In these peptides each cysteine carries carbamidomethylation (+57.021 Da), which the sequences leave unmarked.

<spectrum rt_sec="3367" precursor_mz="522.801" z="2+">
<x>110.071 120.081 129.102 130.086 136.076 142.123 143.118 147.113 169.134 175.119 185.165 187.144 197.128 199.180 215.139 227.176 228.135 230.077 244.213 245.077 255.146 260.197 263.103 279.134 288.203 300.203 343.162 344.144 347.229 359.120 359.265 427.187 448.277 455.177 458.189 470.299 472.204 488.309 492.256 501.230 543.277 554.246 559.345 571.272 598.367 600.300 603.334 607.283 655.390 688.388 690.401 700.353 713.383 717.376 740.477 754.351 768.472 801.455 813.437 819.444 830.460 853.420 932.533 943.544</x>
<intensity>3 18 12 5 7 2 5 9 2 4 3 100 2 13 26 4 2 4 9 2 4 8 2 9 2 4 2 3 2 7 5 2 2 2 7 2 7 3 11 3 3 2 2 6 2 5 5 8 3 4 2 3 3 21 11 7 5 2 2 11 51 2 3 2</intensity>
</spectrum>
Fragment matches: y1-H2O (129.102), y1-NH3 (130.086), y1 (147.113), a2 (187.144), b2-H2O (197.128), internal LL-CO (199.180), b2 (215.139), internal LL (227.176), internal LN (228.135), internal ND (230.077), internal DE (245.077), y2 (260.197), internal LND (343.162), internal DEV (344.144), internal NDE (359.120), y3 (359.265), internal NDEV (458.189), y4-H2O (470.299), internal LNDE (472.204), y4 (488.309), y5 (603.334), y6-NH3 (700.353), y6 (717.376), y7-NH3 (813.437), y7 (830.460), y8 (943.544)
Possible sequences: {"TLLNDEVLK": 0.99}
PTMs: none | Formula: C46H81N11O16 | Calculated monoisotopic mass: 1043.5863 Da | Bonds covered: 8 of 8 | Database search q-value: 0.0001 | Source protein: Histidine acid phosphatase family protein (EHI_039860, C4MA90) | Organism: Entamoeba histolytica | Measured neutral mass: 1043.587 Da

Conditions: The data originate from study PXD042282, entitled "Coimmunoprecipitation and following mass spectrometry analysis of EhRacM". The sample originates from Entamoeba histolytica HM-1:IMSS. Experimental condition: strain: HM-1:IMSS; material: trophozoites; genotype: empty vector (pEhEx-HA mock); treatment: DSP crosslinking; medium: BIS medium; extract: anti-HA co-immunoprecipitation eluate. Proteins were subjected to digestion with trypsin. MS/MS acquired on Orbitrap Fusion Lumos.